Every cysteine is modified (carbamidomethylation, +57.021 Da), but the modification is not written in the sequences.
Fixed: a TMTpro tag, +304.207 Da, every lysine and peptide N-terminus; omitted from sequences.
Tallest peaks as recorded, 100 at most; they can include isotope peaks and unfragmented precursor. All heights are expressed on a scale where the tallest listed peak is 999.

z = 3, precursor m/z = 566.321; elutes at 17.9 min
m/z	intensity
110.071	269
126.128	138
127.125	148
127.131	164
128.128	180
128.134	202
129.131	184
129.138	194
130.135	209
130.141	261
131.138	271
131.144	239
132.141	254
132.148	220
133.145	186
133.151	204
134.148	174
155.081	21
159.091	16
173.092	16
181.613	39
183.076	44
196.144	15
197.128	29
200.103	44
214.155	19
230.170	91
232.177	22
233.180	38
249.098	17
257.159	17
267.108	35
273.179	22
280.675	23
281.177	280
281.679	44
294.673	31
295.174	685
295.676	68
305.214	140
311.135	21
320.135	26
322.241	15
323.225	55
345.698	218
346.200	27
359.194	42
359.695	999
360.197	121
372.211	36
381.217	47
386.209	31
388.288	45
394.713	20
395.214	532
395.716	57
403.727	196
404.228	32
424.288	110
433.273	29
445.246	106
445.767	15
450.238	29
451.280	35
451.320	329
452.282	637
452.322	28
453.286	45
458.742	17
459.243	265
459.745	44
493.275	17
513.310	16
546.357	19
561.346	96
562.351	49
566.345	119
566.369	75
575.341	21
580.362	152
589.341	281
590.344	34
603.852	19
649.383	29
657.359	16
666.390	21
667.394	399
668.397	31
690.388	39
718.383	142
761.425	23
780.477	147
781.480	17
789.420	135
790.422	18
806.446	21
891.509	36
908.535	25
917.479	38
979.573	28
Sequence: FHEAQLSEK
Estimated probability: 0.99
Modifications: only the fixed ones | Elemental formula: C64[13C]14H123N15[15N]4O22 | Calculated mass: 1695.9441 Da | Intensity explained: 82% | Cleavages seen: 8 of 8 | Protein: Nuclear pore complex protein Nup155 (NUP155, O75694) | Residues: 767-775 | Neutral mass: 1695.941 Da
Identified fragments:
m/z 359.695: b3++
m/z 295.174: b2++
m/z 452.282: b1+
m/z 395.214: b4++
m/z 667.394: y3+
m/z 451.320: y1+
m/z 589.341: b2+
m/z 131.138: tag reporter
m/z 110.071: imm(H)
m/z 459.243: b5++
m/z 130.141: tag reporter
m/z 132.141: tag reporter
m/z 131.144: tag reporter
m/z 132.148: tag reporter
m/z 130.135: tag reporter
m/z 133.151: tag reporter
m/z 128.134: tag reporter
m/z 129.138: tag reporter
m/z 133.145: tag reporter
m/z 129.131: tag reporter
m/z 128.128: tag reporter
m/z 134.148: tag reporter
m/z 127.131: tag reporter
m/z 580.362: y2+
m/z 127.125: tag reporter
m/z 780.477: y4+
m/z 718.383: b3+
m/z 305.214: tag ion
m/z 126.128: tag reporter
m/z 789.420: b4+
m/z 360.197: b3++ isotope
m/z 424.288: a1+
m/z 561.346: a2+
m/z 295.676: b2++ isotope
m/z 395.716: b4++ isotope
m/z 562.351: y2-H2O+
m/z 453.286: b1+ isotope
m/z 459.745: b5++ isotope
m/z 200.103: int AQ
m/z 690.388: a3+
m/z 917.479: b5+
m/z 891.509: y5-NH3+
m/z 267.108: int HE
m/z 590.344: b2+ isotope
m/z 668.397: y3+ isotope
m/z 386.209: b4-H2O++
m/z 649.383: y3-H2O+
m/z 450.238: b5-H2O++
m/z 452.322: y1+ isotope
m/z 979.573: y6+
m/z 908.535: y5+
m/z 761.425: a4+
m/z 790.422: b4+ isotope
m/z 249.098: int HE-H2O
m/z 781.480: y4+ isotope
m/z 445.767: y5-H2O++

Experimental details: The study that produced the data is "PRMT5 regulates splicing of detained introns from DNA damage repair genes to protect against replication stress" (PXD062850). The sample analysed here came from Homo sapiens. Digested with trypsin. Fragmentation by HCD; spectra measured on Orbitrap Eclipse.